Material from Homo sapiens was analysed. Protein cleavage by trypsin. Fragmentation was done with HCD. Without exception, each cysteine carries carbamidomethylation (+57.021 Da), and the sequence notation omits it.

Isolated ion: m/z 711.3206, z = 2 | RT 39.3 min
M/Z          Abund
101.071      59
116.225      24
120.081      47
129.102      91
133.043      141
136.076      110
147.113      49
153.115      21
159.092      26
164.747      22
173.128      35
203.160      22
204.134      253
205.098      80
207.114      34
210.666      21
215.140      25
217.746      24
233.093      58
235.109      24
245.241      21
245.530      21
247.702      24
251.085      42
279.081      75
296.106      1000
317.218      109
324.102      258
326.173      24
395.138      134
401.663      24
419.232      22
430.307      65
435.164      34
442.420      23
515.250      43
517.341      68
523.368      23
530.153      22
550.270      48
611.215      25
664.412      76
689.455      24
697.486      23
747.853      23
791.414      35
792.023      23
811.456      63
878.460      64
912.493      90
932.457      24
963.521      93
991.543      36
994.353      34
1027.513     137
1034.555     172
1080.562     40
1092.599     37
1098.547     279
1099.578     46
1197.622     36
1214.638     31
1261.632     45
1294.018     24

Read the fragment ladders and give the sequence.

With m/z 711.3206 and charge 2+, the precursor has a neutral mass of 1420.627 Da.

y ladder, starting at 19.018 for water plus a proton, read from the C-terminus:
y1 147.113: +128.095 = K
y2 204.134: +57.021 = G
y3 317.218: +113.084 = L/I
y4 430.307: +113.089 = L/I
y5 517.341: +87.034 = S
y6 664.412: +147.071 = F
y8 912.493: +248.081 = a mass that would fit M(+15.99) + T
y9 1027.513: +115.020 = D
y10 1098.547: +71.034 = A
Subtracting the last y ion from MH+: 323.09 = a mass that would fit C(+57.02) + Y

b ladder as read from the N-terminus, with a proton (1.007) as the base:
b2 324.102: +323.095 = a mass that would fit C(+57.02) + Y
b3 395.138: +71.036 = A
b5 611.215: +216.077 = a mass that would fit D + T, or E + S

Across the two ladders, b 611.215 to the complement of y 912.493: 101.07 = T
Across the two ladders, b 611.215 to the complement of y 664.412: 147.01 = M(+15.99)

That gives <gap 323.095>ADTM[Oxidation]FSLLGK; these steps do not settle the rest. I and L are not distinguished.

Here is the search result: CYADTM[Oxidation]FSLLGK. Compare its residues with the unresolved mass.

C[Carbamidomethyl]Y weighs 323.094, for the gap of 323.095.
The whole peptide comes to 1420.637 Da, against 1420.627 measured.

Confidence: high, 90%
What each peak is: 296.106 [a2], 1098.547 [y10], 324.102 [b2], 204.134 [y2], 1034.555 [y10-CH4SO], 133.043 [a1], 1027.513 [y9], 395.138 [b3], 136.076 [immonium Y], 317.218 [y3], 963.521 [y9-CH4SO], 129.102 [y1-H2O], 912.493 [y8], 664.412 [y6], 517.341 [y5], 430.307 [y4], 147.113 [y1], 120.081 [immonium F], 1261.632 [y11], 1197.622 [y11-CH4SO], 207.114 [YA-CO internal], 611.215 [b5], 235.109 [YA internal]